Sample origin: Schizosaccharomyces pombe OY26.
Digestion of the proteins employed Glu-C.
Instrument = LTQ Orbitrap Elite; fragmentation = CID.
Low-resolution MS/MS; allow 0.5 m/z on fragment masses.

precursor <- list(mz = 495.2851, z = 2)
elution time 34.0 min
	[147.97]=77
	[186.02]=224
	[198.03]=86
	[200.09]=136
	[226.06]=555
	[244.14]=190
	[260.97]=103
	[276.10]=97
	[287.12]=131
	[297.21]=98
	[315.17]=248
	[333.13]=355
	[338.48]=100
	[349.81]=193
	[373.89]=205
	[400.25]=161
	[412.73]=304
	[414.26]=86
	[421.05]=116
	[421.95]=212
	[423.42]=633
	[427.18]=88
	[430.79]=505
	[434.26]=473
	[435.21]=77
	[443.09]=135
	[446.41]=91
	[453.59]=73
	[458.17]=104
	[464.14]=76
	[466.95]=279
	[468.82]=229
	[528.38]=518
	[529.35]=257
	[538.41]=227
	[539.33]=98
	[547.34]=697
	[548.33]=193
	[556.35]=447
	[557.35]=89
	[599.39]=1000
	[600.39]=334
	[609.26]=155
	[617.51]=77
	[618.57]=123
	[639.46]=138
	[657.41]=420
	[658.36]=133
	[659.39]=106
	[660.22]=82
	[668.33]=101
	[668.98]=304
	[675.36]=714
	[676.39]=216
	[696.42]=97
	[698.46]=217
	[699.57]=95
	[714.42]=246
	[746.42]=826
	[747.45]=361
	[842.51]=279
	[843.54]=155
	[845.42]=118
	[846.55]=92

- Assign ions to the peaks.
  y(1) +E 147.97; y(2) +K 276.10; y(3) +G 333.13; y(4) +T 434.26; y(5) +I 547.34; y(6) +K 675.36; y(7) +A 746.42; y(7)++ 373.89; y(8) +V 845.42; y(8)++ 423.42; y(9)++ +S 466.95; b(3) +GSV 244.14; b(4) +A 315.17; b(6) +KI 556.35; b(7) +T 657.41; b(8) +G 714.42; b(9) +K 842.51; b(3)-H2O 226.06; b(4)-H2O 297.21; b(6)-H2O 538.41; b(7)-H2O 639.46; b(8)-H2O 696.42; a(4) 287.12; y(4) 13C 435.21; y(5) 13C 548.33; b(6) 13C 557.35; y(6) 13C 676.39; y(7) 13C 747.45; b(9) 13C 843.54

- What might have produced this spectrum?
  GSVAKITGKE, 99%

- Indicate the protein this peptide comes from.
  Dihydroxy-acid dehydratase, mitochondrial (SPAC17G8.06c, Q10318), residues 427 to 436.

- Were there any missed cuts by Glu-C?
  No missed sites.

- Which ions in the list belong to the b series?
  b3, b4, b6, b7, b8 and b9.